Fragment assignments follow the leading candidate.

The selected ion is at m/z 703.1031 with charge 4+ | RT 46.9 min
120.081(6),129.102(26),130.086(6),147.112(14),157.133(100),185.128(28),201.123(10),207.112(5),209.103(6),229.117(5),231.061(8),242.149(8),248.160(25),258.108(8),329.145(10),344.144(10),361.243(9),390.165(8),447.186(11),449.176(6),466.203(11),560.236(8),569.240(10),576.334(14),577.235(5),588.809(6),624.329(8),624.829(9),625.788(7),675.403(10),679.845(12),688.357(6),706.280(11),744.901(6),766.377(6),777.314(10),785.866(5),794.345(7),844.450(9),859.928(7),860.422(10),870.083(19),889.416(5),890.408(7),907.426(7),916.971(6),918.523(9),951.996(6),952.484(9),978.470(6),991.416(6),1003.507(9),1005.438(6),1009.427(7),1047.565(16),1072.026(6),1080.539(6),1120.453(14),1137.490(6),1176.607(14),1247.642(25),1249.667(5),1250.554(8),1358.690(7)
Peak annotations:
mz,ion
147.112,y1
248.160,y2
361.243,y3
576.334,y5
675.403,y6
918.523,y8
1047.565,y9
1176.607,y10
588.809,y10^2
1247.642,y11
624.329,y11^2
688.357,y12^2
744.901,y13^2
859.928,y15^2
1080.539,y19^2
766.377,y20^3
185.128,b2
907.426,b8
978.470,b9
129.102,y1-H2O
130.086,y1-NH3
1358.690,y12-NH3
679.845,y12-NH3^2
1072.026,y19-NH3^2
889.416,b8-H2O
890.408,b8-NH3
157.133,a2
201.123,internal-LD-CO
209.103,internal-AH
229.117,internal-LD
231.061,internal-DD
242.149,internal-LQ
258.108,internal-QE
329.145,internal-QEA
344.144,internal-LDD
466.203,internal-QEAH
624.829,y11^2 isotope
860.422,y15^2 isotope
Putative peptide: ALQEAHQ(deam)QALDDLQAEEDKVNTLTK
Estimated confidence: tentative
Runners-up: ALQEAHQQ(deam)ALDDLQAEEDKVNTLTK (tentative); ALQ(deam)EAHQQALDDLQAEEDKVNTLTK (speculative)
The peaks do not settle the modification site.
Species: Homo sapiens
Measured neutral mass: 2808.383 Da

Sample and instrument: The sample was sourced from Homo sapiens. The sample: clinical group: histologically normal; time: fetal; material: heart; extract: basic reversed-phase peptide fractionation; method: basic reversed-phase fractionation, LTQ Orbitrap Elite; fraction: 08. Proteins were subjected to digestion with trypsin. Fragmented using HCD.